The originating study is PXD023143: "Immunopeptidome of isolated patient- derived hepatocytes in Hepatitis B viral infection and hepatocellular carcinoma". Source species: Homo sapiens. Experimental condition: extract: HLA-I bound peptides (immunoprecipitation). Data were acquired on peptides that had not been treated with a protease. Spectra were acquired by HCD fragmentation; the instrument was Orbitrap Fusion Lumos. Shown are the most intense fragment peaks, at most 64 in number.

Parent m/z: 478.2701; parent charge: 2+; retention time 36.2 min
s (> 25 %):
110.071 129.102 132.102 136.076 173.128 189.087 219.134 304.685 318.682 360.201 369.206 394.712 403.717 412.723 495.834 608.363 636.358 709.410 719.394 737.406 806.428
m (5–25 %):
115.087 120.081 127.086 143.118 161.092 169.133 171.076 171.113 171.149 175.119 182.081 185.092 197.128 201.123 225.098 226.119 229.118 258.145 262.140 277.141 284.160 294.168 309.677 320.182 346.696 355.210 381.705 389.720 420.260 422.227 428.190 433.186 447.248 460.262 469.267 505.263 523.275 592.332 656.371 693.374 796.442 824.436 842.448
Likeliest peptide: HRAGTLTSL
Probability correct: 0.99
Modifications: none
Chemical formula: C40H70N14O13
Monoisotopic mass: 954.5247 Da
Mass error: +1.0 ppm
Matched intensity: 64%
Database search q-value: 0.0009
Organism: Homo sapiens
Fragment ions: 110.071 [imm. H]; 132.102 [y1]; 161.092 [TS-CO internal]; 171.076 [TS-H2O internal]; 189.087 [TS internal]; 201.123 [y2-H2O]; 219.134 [y2]; 262.140 [b5^2]; 277.141 [b2-NH3]; 294.168 [b2]; 309.677 [b6-H2O^2]; 318.682 [b6^2]; 320.182 [y3]; 360.201 [b7-H2O^2]; 369.206 [b7^2]; 403.717 [b8-H2O^2]; 412.723 [b8^2]; 422.227 [b4]; 469.267 [p-H2O^2]; 505.263 [b5-H2O]; 523.275 [b5]; 608.363 [a6]; 636.358 [b6]; 709.410 [a7]; 719.394 [b7-H2O]; 737.406 [b7]; 796.442 [a8]; 806.428 [b8-H2O]; 824.436 [b8]